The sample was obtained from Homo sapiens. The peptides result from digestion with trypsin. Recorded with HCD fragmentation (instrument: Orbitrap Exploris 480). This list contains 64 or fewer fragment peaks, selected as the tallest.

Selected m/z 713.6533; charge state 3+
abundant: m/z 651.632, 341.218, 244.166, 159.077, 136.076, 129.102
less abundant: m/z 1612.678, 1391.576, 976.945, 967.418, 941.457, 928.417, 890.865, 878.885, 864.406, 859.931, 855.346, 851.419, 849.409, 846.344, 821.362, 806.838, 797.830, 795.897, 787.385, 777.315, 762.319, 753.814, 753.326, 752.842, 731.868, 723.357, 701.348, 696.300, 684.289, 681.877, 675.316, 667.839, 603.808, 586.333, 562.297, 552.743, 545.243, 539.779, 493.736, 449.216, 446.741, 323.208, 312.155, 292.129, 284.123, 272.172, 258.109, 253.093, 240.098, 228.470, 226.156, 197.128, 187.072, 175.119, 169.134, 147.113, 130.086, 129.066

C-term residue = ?
Lysine (K)

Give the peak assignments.
147.113 y1
244.166 y2
341.218 y3
701.348 y7
864.406 y8
967.418 y9
552.743 y10 2+
696.300 y13 2+
752.842 y14 2+
878.885 y16 2+
928.417 y17 2+
976.945 y18 2+
651.632 y18 3+
675.316 y19 3+
187.072 b2
284.123 b3
777.315 b14 2+
129.102 y1-H2O
130.086 y1-NH3
226.156 y2-H2O
323.208 y3-H2O
855.346 b16-H2O 2+
890.865 b17-H2O 2+
159.077 a2
169.134 PV-CO internal
197.128 PV internal
253.093 DH internal
312.155 PVD internal
449.216 PVDH internal
562.297 PVDHL internal
136.076 imm Y

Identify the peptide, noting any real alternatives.
DAPVDHLGTEHCYDSSAPPK, 0.99